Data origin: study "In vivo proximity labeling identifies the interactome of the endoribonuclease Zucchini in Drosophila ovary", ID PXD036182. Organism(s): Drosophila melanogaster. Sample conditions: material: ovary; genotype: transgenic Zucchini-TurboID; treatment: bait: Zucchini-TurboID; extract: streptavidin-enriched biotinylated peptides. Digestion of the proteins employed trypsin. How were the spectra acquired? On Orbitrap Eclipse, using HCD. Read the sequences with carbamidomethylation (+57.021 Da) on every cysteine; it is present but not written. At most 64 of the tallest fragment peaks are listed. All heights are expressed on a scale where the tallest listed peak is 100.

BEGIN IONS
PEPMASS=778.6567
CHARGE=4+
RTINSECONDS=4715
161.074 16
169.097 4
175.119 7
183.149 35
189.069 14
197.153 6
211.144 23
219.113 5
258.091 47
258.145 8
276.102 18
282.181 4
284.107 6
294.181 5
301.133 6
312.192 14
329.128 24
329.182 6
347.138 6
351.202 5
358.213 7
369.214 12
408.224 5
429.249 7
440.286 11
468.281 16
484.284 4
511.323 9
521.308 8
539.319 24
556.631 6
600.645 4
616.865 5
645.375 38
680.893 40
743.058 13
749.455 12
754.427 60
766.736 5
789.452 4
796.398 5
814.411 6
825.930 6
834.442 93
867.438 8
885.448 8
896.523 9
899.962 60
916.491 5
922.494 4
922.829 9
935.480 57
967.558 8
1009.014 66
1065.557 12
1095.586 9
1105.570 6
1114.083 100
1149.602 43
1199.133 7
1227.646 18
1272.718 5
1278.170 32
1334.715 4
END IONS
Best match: GMSAPLTGVAPIFAMCFAGYALGKRLQQR 99%
Theoretical neutral mass: 3110.5980 Da; Matched intensity: 91%; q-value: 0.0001; Order not fixed by the main ion series: G1-M2, Y20-Q28
Fragment matches: 1114.083 -> y19^2+, 834.442 -> y14^2+, 1009.014 -> y17^2+, 754.427 -> y13^2+, 899.962 -> y15^2+, 935.480 -> y16^2+, 258.091 -> b3-H2O, 1149.602 -> y20^2+, 680.893 -> y12^2+, 645.375 -> y11^2+, 183.149 -> int(PL-CO), 1278.170 -> y23^2+, 539.319 -> int(PLTGVA), 329.128 -> b4-H2O, 211.144 -> int(PL), 276.102 -> b3, 1227.646 -> y22^2+, 468.281 -> int(PLTGV), 161.074 -> a2, 189.069 -> b2, 312.192 -> int(PLT), 743.058 -> y19^3+, 1065.557 -> y18^2+, 369.214 -> int(SAPL), 922.829 -> y25^3+ iso1, 1095.586 -> b12, 258.145 -> int(TGV), 885.448 -> b10, 867.438 -> b10-H2O, 175.119 -> y1, 429.249 -> int(APIF), 1199.133 -> y21^2+, 358.213 -> int(PIF), 556.631 -> y14^3+, 825.930 -> y14-NH3^2+, 1105.570 -> y19-NH3^2+, 814.411 -> b9, 347.138 -> b4, 329.182 -> int(TGVA), 796.398 -> b9-H2O, 1272.718 -> y11-NH3, 294.181 -> int(PLT-H2O), 766.736 -> y20^3+, 219.113 -> int(FA), 616.865 -> y10^2+, 169.097 -> int(AP), 1334.715 -> y24^2+, 282.181 -> int(APL), 922.494 -> y25^3+